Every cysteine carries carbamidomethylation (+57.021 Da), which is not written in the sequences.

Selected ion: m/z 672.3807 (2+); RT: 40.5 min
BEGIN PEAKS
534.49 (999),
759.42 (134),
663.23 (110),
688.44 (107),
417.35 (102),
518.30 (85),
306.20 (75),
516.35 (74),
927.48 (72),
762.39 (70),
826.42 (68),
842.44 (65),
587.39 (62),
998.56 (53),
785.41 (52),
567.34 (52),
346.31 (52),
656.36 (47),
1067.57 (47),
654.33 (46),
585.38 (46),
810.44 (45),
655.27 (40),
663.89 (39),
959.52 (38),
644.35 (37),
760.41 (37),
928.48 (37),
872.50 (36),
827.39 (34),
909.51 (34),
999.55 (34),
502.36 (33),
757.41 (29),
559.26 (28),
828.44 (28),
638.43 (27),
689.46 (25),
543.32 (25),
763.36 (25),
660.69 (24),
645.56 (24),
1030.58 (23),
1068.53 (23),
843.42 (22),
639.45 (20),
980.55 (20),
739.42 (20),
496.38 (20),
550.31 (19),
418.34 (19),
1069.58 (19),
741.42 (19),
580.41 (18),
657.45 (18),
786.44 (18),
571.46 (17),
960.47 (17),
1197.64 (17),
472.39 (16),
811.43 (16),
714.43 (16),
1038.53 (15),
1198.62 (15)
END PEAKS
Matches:
#1 ALEASLATAVAAQK | 99%
Modifications: none
Chemical formula: C58H102N16O20
Calculated mass: 1342.7456 Da
Mass error: +0.9 ppm
Backbone bonds with an ion: 10 of 13
Protein match: C2 NT-type domain-containing protein (CHLRE_09g392655v5, A0A2K3DEA8)
Residues: 1937-1950
Neutral mass: 1342.747 Da
Order taken from the database: A1-E3, A12-Q13
Fragment ions:
| m/z | ion |
|---|---|
| 346.31 | y3 |
| 417.35 | y4 |
| 516.35 | y5 |
| 587.39 | y6 |
| 688.44 | y7 |
| 759.42 | y8 |
| 872.50 | y9 |
| 959.52 | y10 |
| 1030.58 | y11 |
| 585.38 | b6 |
| 656.36 | b7 |
| 757.41 | b8 |
| 828.44 | b9 |
| 927.48 | b10 |
| 998.56 | b11 |
| 1197.64 | b13 |
| 567.34 | b6-H2O |
| 638.43 | b7-H2O |
| 739.42 | b8-H2O |
| 810.44 | b9-H2O |
| 909.51 | b10-H2O |
| 980.55 | b11-H2O |
| 663.23 | precursor-H2O++ |
| 418.34 | y4 isotope |
| 657.45 | b7 isotope |
| 689.46 | y7 isotope |
| 760.41 | y8 isotope |
| 811.43 | b9-H2O isotope |
| 928.48 | b10 isotope |
| 960.47 | y10 isotope |
| 999.55 | b11 isotope |
| 1198.62 | b13 isotope |

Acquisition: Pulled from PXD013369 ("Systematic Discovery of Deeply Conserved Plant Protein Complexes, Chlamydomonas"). The sample was taken from Chlamydomonas reinhardtii. The enzyme used for digestion was trypsin. The data were collected using CID fragmentation. Expect fragment mass errors of up to 0.5 m/z.